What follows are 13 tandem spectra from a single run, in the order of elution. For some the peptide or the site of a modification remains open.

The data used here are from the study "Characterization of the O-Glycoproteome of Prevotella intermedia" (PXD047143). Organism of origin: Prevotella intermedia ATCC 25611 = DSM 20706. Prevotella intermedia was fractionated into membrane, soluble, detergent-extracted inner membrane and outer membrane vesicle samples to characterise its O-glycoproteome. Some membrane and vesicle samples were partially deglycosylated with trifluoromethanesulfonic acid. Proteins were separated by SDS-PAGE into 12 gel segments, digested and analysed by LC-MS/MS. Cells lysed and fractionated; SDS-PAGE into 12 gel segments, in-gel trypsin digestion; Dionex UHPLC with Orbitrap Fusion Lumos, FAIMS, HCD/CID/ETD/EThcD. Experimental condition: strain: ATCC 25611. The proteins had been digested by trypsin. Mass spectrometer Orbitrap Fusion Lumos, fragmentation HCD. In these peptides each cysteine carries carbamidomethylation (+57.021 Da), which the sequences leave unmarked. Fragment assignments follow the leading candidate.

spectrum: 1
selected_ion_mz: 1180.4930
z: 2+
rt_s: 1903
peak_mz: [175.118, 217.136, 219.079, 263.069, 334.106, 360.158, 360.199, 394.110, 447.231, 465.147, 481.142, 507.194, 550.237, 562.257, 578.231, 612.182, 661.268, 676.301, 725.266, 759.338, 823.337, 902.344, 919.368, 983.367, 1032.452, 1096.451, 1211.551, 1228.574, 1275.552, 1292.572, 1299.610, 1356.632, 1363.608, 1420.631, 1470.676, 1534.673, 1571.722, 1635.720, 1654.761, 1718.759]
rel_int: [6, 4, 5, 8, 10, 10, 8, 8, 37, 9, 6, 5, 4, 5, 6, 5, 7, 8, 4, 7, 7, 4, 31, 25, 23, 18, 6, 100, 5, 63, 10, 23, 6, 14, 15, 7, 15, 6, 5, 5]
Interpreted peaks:
m/z 175.12: y1 +R
m/z 360.20: y4 +GGA
m/z 447.23: y5 +S
m/z 562.26: y6 +D
m/z 676.30: y7 +N
m/z 823.34: y8 +M[Oxidation]
m/z 983.37: y9 +C
m/z 1096.45: y10 +I
m/z 1292.57: y12 +PV
m/z 1363.61: y13 +A
m/z 1420.63: y14 +G
m/z 1534.67: y15 +N
m/z 1635.72: y16 +T
m/z 360.16: b3 +IMD
m/z 725.27: b6 +MAM[Dioxidation]
m/z 759.34: y8-CH4SO
m/z 919.37: y9-CH4SO
m/z 1032.45: y10-CH4SO
m/z 1228.57: y12-CH4SO
m/z 1275.55: y12-NH3
m/z 1299.61: y13-CH4SO
m/z 1356.63: y14-CH4SO
m/z 1470.68: y15-CH4SO
m/z 1571.72: y16-CH4SO
m/z 217.14: a2
m/z 481.14: DMAM[Dioxidation] internal
Candidate sequences:
1. IMDMAM[Dioxidation]TNGAPVICM[Oxidation]NDSGGAR (confidence 55%)
2. IMDM[Dioxidation]AMTNGAPVICM[Oxidation]NDSGGAR (confidence 35%)
The doubt is over which residue is modified.

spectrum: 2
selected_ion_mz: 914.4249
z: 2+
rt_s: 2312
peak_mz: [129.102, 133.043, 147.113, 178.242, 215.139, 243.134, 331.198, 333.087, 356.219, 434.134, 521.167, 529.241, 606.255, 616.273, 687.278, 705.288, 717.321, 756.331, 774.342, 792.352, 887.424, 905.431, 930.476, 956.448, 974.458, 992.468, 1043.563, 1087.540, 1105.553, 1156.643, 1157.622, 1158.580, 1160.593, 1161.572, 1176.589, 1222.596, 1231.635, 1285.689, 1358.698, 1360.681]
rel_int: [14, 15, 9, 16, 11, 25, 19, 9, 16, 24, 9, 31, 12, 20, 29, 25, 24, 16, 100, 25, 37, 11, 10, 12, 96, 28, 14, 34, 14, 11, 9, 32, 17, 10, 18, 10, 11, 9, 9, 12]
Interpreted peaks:
m/z 147.11: y1 +K
m/z 1222.60: y11
m/z 606.26: b6
m/z 129.10: y1-H2O
m/z 905.43: parent-H2O(2+)
Candidate sequences:
1. [Acetyl]-GYASNAADFAQSEEVVK (confidence 35%)

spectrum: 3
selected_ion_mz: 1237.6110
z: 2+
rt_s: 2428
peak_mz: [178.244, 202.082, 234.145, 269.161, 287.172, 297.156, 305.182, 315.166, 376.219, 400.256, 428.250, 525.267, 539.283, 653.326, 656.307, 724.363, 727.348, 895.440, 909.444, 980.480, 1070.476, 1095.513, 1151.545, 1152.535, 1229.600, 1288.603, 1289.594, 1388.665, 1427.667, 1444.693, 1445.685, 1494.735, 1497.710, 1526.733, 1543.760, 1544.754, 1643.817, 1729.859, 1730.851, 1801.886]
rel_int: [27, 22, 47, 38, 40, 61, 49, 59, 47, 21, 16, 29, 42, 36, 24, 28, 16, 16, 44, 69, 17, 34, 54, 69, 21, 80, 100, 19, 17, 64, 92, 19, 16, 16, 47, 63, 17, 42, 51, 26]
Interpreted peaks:
m/z 234.15: y2 +SK
m/z 305.18: y3 +A
m/z 376.22: y4 +A
m/z 539.28: y5 +Y
m/z 653.33: y6 +N
m/z 724.36: y7 +A
m/z 909.44: y9 +GQ
m/z 980.48: y10 +A
m/z 1095.51: y11 +N[Deamidated]
m/z 1152.54: y12 +G
m/z 1289.59: y13 +H
m/z 1388.67: y14 +V
m/z 1445.69: y15 +G
m/z 1544.75: y16 +V
m/z 1643.82: y17 +V
m/z 1730.85: y18 +S
m/z 1801.89: y19 +A
m/z 202.08: b3 +GGS
m/z 315.17: b4 +I
m/z 428.25: b5 +I
m/z 1494.74: b16
m/z 287.17: y3-H2O
m/z 1427.67: y15-H2O
m/z 1526.73: y16-H2O
m/z 297.16: b4-H2O
m/z 525.27: b6-NH3
m/z 656.31: b7-NH3
m/z 727.35: b8-NH3
m/z 400.26: a5
Candidate sequences:
1. GGSIINMASVVGVHGN[Deamidated]AGQANYAASK (confidence 98%)

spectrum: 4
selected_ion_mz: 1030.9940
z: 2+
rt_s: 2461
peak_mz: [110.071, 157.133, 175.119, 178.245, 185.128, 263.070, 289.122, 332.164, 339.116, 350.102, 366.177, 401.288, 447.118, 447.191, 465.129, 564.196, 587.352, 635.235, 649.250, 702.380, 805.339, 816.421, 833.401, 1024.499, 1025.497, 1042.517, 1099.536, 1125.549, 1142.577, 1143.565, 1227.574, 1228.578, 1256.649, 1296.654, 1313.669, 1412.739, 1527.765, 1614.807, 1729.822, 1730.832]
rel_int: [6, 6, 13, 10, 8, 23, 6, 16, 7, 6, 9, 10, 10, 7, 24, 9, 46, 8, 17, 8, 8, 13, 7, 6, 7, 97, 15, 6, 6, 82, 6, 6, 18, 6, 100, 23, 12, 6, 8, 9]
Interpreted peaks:
m/z 175.12: y1 +R
m/z 401.29: y3 +LI
m/z 587.35: y5 +GE
m/z 702.38: y6 +N[Deamidated]
m/z 816.42: y7 +N
m/z 1042.52: y9 +PE
m/z 1143.57: y10 +T
m/z 1256.65: y11 +I
m/z 1313.67: y12 +G
m/z 1412.74: y13 +V
m/z 1527.77: y14 +D
m/z 1614.81: y15 +S
m/z 1729.82: y16 +D
m/z 185.13: b2 +AI
m/z 332.16: b3 +M[Oxidation]
m/z 447.19: b4 +D
m/z 649.25: b6 +SD
m/z 805.34: b8 +VG
m/z 1024.50: y9-H2O
m/z 1025.50: y9-NH3
m/z 1125.55: y10-H2O
m/z 1296.65: y12-NH3
m/z 157.13: a2
m/z 263.07: M[Oxidation]D internal
m/z 350.10: M[Oxidation]DS internal
m/z 465.13: M[Oxidation]DSD internal
m/z 1730.83: y16 isotope
Candidate sequences:
1. AIM[Oxidation]DSDVGITPENN[Deamidated]GELIR (confidence 99%)

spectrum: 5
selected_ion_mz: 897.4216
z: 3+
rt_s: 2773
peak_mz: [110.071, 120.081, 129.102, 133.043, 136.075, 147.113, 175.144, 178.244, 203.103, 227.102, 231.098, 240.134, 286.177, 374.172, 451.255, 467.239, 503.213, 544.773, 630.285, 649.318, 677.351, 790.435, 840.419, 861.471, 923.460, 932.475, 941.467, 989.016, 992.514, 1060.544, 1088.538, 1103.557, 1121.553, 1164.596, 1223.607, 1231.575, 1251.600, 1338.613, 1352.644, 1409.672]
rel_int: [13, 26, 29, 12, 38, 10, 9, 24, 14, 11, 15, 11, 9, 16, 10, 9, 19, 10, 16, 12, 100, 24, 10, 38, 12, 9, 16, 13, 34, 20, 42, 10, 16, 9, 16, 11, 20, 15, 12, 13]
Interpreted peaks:
m/z 147.11: y1 +K
m/z 677.35: y5
m/z 790.44: y6 +L
m/z 861.47: y7 +A
m/z 992.51: y8 +M
m/z 1121.55: y9 +E
m/z 1338.61: y11 +GC
m/z 231.10: b2 +TE
m/z 630.29: b5 +ENR
m/z 840.42: b7 +PL
m/z 941.47: b8 +T
m/z 1088.54: b9 +F
m/z 544.77: b9(2+)
m/z 1251.60: b10 +Y
m/z 1352.64: b11 +T
m/z 1409.67: b12 +G
m/z 129.10: y1-H2O
m/z 923.46: b8-H2O
m/z 203.10: a2
m/z 1060.54: a9
m/z 1223.61: a10
m/z 120.08: F immonium
m/z 133.04: C(cam) immonium
m/z 136.08: Y immonium
Candidate sequences:
1. TEENRPLTFYTGCEMALPE[Methyl]FE[Methyl]K (confidence 50%)

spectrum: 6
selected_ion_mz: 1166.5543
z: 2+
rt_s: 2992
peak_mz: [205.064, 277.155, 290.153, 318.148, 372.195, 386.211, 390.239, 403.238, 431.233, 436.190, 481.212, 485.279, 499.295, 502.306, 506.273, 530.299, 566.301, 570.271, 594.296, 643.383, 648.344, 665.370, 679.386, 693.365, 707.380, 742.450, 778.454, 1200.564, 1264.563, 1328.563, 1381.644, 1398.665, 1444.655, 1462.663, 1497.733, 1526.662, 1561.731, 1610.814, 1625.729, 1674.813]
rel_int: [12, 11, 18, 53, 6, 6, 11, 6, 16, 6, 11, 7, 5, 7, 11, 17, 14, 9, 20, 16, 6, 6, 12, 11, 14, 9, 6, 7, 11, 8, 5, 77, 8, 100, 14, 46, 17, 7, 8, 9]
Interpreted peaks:
m/z 1328.56: y11
m/z 1526.66: y13 +PT
m/z 1625.73: y14 +V
m/z 205.06: b2 +M[Oxidation]G
m/z 318.15: b3 +I
m/z 431.23: b4 +L
m/z 594.30: b5 +Y
m/z 707.38: b6 +L
m/z 530.30: b5-CH4SO
m/z 643.38: b6-CH4SO
m/z 742.45: b7-CH4SO
m/z 290.15: a3
m/z 403.24: a4
m/z 566.30: a5
m/z 679.39: a6
m/z 390.24: ILY internal
Candidate sequences:
1. M[Oxidation]GILYLVPTPVGNMEDM[Dioxidation]TFR (confidence 20%)
2. M[Oxidation]GILYLVPTPVGNM[Dioxidation]EDMTFR (confidence 20%)
The doubt is over which residue is modified.

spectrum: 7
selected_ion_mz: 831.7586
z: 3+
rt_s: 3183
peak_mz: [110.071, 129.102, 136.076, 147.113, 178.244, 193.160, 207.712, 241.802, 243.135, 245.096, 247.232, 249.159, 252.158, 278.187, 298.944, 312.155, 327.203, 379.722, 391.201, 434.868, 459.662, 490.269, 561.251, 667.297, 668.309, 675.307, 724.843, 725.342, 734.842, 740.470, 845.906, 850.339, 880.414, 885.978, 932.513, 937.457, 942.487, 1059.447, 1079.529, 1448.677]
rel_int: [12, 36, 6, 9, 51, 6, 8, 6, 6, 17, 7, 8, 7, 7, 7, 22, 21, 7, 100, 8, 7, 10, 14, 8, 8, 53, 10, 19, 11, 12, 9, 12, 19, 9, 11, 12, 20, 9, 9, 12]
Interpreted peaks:
m/z 147.11: y1 +K
m/z 391.20: y3 +PM[Oxidation]
m/z 490.27: y4 +V
m/z 932.51: y8
m/z 561.25: b9(2+)
m/z 675.31: b11(2+) +LD
m/z 1448.68: b12 +V
m/z 724.84: b12(2+)
m/z 845.91: b14(2+) +LE
m/z 129.10: y1-H2O
m/z 327.20: y3-CH4SO
m/z 880.41: b15-H2O(2+)
m/z 937.46: b16-NH3(2+)
m/z 243.14: EL internal
m/z 245.10: PM[Oxidation] internal
m/z 110.07: H immonium
m/z 136.08: Y immonium
Candidate sequences:
1. KYSTMTHE[Methyl]ELDVLESILVPM[Oxidation]K (confidence 20%)
2. KYSTMTHEE[Methyl]LDVLESILVPM[Oxidation]K (confidence 20%)
The doubt is over which residue is modified.

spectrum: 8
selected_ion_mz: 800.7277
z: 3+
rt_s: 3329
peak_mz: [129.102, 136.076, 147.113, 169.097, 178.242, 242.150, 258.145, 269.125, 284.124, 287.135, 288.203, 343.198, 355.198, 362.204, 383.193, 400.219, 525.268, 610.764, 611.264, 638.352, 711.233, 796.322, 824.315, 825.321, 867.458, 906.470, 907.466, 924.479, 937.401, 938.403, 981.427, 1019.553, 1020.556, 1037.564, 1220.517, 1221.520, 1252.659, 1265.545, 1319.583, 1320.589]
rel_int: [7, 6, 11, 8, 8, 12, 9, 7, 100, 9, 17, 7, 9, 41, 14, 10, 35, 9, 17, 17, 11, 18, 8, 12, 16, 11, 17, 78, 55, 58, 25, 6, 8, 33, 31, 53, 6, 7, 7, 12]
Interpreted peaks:
m/z 147.11: y1 +K
m/z 362.20: y3 +SQ
m/z 525.27: y4 +Y
m/z 638.35: y5 +I
m/z 867.46: y7 +TQ
m/z 924.48: y8 +G
m/z 1037.56: y9 +I
m/z 242.15: b2 +IQ
m/z 981.43: b8
m/z 129.10: y1-H2O
m/z 258.15: y2-NH3
m/z 906.47: y8-H2O
m/z 1019.55: y9-H2O
m/z 269.13: GTQ-H2O internal
m/z 284.12: PAD internal
m/z 287.14: GTQ internal
m/z 343.20: TQI internal
m/z 383.19: PADV internal
m/z 400.22: IGTQ internal
m/z 136.08: Y immonium
Candidate sequences:
1. IQFTPDLLPADVIGTQIYSQK with an iron(III) ion in place of three protons (+52.911 Da) (unlocalised) (confidence 40%)

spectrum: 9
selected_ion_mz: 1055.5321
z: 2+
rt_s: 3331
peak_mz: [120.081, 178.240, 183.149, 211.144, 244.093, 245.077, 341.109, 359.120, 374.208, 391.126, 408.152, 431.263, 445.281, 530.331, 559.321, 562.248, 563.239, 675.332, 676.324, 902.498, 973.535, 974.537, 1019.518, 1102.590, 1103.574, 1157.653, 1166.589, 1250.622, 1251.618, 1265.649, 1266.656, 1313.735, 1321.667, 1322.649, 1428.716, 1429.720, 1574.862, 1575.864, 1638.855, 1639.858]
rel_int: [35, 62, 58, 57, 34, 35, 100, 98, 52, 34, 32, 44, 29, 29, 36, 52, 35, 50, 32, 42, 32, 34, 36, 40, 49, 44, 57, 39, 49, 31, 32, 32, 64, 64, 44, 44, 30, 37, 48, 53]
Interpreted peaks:
m/z 431.26: y4
m/z 530.33: y5 +V
m/z 1019.52: y9
m/z 1166.59: y10 +F
m/z 1265.65: y11 +V
m/z 1428.72: y12 +Y
m/z 1638.86: y14 +PI
m/z 244.09: b2 +EN
m/z 359.12: b3 +N[Deamidated]
m/z 1102.59: y10-CH4SO
m/z 1574.86: y14-CH4SO
m/z 341.11: b3-H2O
m/z 374.21: PIY internal
m/z 120.08: F immonium
m/z 1266.66: y11 isotope
m/z 1429.72: y12 isotope
m/z 1575.86: y14-CH4SO isotope
m/z 1639.86: y14 isotope
Candidate sequences:
1. ENN[Deamidated]LPIYVFNM[Oxidation]DIVGNLK (confidence 80%)
2. EN[Deamidated]NLPIYVFNM[Oxidation]DIVGNLK (confidence 20%)
The doubt is over which residue is modified.

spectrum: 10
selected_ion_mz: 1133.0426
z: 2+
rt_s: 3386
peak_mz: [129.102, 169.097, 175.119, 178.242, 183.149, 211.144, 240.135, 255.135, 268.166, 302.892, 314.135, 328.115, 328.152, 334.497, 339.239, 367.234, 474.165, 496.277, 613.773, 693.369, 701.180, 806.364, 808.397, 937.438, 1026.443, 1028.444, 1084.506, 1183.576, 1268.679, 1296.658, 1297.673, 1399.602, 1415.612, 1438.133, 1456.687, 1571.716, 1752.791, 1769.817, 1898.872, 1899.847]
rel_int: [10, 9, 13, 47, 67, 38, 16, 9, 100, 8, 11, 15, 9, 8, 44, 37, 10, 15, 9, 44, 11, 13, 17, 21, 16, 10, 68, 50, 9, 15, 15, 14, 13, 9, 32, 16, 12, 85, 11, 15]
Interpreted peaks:
m/z 175.12: y1 +R
m/z 693.37: y6
m/z 808.40: y7 +D
m/z 937.44: y8 +E
m/z 1084.51: y9 +F
m/z 1183.58: y10 +V
m/z 1296.66: y11 +I
m/z 1456.69: y12 +C
m/z 1571.72: y13 +D
m/z 1769.82: y15 +PT
m/z 1898.87: y16 +E
m/z 211.14: b2 +[Delta:H(2)C(2)]-AL
m/z 268.17: b3 +G
m/z 367.23: b4 +V
m/z 496.28: b5 +E
m/z 1752.79: y15-NH3
m/z 183.15: a2
m/z 339.24: a4
m/z 314.14: PTD internal
m/z 328.15: EPT internal
m/z 474.17: PTDC internal
Candidate sequences:
1. [Delta:H(2)C(2)]-ALGVEPTDCIVFEDSFNGLR (confidence 90%)

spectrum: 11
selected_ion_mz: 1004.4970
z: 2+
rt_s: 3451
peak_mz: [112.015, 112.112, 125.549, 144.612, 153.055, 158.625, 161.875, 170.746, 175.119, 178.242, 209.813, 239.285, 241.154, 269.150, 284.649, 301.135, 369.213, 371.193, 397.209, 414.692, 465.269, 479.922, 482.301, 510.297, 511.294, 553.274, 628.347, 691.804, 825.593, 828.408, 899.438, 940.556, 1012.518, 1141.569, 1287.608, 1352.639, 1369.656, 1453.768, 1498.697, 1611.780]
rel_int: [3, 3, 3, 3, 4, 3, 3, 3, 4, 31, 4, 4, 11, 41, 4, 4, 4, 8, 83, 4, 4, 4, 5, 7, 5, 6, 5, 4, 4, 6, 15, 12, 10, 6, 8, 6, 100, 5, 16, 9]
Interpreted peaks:
m/z 175.12: y1 +R
m/z 553.27: y4 +YTN
m/z 828.41: y6 +QF
m/z 899.44: y7 +A
m/z 1012.52: y8 +I
m/z 1141.57: y9 +E
m/z 1369.66: y11 +PM
m/z 1498.70: y12 +E
m/z 1611.78: y13 +L
m/z 269.15: b2 +[Delta:H(2)C(2)]-LE
m/z 397.21: b3 +Q
m/z 510.30: b4 +L
m/z 1352.64: y11-NH3
m/z 112.11: a1
m/z 241.15: a2
m/z 369.21: a3
m/z 482.30: a4
m/z 371.19: EQL internal
Candidate sequences:
1. [Delta:H(2)C(2)]-LEQLEPMEIAQFYTNR (confidence 90%)

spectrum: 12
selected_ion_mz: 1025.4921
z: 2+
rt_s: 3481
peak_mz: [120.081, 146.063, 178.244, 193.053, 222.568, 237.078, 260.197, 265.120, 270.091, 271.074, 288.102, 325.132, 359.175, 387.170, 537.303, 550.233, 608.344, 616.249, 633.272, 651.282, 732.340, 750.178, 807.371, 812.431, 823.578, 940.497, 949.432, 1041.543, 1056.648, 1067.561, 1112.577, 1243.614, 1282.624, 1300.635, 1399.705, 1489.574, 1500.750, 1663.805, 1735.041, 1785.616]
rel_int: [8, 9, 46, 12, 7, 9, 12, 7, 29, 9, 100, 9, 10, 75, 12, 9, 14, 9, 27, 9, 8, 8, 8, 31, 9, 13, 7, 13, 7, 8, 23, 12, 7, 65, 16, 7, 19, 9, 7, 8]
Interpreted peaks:
m/z 260.20: y2 +LK
m/z 537.30: y4 +NY
m/z 608.34: y5 +A
m/z 812.43: y7 +GF
m/z 940.50: y8 +Q
m/z 1041.54: y9 +T
m/z 1112.58: y10 +A
m/z 1243.61: y11 +M
m/z 1300.64: y12 +G
m/z 1399.71: y13 +V
m/z 1500.75: y14 +T
m/z 1663.81: y15 +Y
m/z 288.10: b2 +[Acetyl]-MN
m/z 387.17: b3 +V
m/z 550.23: b4 +Y
m/z 651.28: b5 +T
m/z 807.37: b7 +VG
m/z 1282.62: y12-H2O
m/z 270.09: b2-H2O
m/z 271.07: b2-NH3
m/z 633.27: b5-H2O
m/z 732.34: b6-H2O
m/z 146.06: a1
m/z 359.18: a3
m/z 265.12: YT internal
m/z 120.08: F immonium
Candidate sequences:
1. [Acetyl]-MNVYTVGMATQGFANYLK (confidence 75%)

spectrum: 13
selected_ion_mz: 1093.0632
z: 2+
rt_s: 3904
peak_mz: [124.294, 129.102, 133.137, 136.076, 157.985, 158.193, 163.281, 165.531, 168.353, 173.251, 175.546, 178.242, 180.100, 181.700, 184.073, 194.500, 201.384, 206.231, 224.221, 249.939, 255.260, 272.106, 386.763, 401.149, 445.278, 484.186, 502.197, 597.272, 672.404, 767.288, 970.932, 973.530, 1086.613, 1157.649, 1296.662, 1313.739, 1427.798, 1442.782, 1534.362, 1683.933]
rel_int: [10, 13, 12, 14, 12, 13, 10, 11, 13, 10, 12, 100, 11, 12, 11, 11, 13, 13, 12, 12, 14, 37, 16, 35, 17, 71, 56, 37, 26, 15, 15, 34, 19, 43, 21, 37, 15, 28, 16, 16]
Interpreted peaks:
m/z 445.28: y4
m/z 672.40: y6 +IN
m/z 973.53: y9 +ATE
m/z 1086.61: y10 +L
m/z 1157.65: y11 +A
m/z 1313.74: y13 +GV
m/z 1442.78: y14 +E
m/z 1683.93: y16 +LQ
m/z 272.11: b2 +[Delta:H(2)C(2)]-MN
m/z 401.15: b3 +E
m/z 502.20: b4 +T
m/z 129.10: y1-H2O
m/z 484.19: b4-H2O
m/z 597.27: b5-H2O
Candidate sequences:
1. [Delta:H(2)C(2)]-MNETLQEGVALATEINNALK (confidence 90%)